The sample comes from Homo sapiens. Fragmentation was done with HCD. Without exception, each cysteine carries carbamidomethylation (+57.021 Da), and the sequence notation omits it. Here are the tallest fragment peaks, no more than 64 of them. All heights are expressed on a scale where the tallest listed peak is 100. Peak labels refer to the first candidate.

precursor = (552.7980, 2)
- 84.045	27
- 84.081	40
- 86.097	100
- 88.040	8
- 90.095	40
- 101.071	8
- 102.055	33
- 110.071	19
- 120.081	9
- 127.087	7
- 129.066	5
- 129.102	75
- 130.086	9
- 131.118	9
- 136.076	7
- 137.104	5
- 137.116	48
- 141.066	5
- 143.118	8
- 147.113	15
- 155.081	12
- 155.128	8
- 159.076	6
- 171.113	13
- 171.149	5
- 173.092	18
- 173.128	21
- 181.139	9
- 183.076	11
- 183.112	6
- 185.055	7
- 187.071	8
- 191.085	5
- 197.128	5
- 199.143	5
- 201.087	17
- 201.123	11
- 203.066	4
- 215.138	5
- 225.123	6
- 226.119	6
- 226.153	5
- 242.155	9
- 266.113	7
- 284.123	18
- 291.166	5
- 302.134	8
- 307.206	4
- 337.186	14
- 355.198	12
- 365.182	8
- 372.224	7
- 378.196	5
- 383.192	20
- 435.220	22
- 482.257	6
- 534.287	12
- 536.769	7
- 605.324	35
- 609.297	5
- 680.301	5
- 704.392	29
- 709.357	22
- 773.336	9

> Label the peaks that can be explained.
imm K-NH3 at 84.081, a1+ at 102.055, y1-H2O+ at 129.102, y1-NH3+ at 130.086, y1+ at 147.113, a2+ at 173.092, b2-H2O+ at 183.076, b2+ at 201.087, b3-H2O+ at 284.123, y3+ at 291.166, b3+ at 302.134, y4+ at 378.196, b4-H2O+ at 383.192, y5+ at 435.220, b5-H2O+ at 482.257, y6+ at 534.287, y7+ at 605.324, y8+ at 704.392

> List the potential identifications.
Q[+0.9840]ATVVAVGSGSK (confidence 99%)

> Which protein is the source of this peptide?
10 kDa heat shock protein, mitochondrial (HSPE1, P61604), residues 43 to 54.

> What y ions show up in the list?
y1, y3, y4, y5, y6, y7 and y8.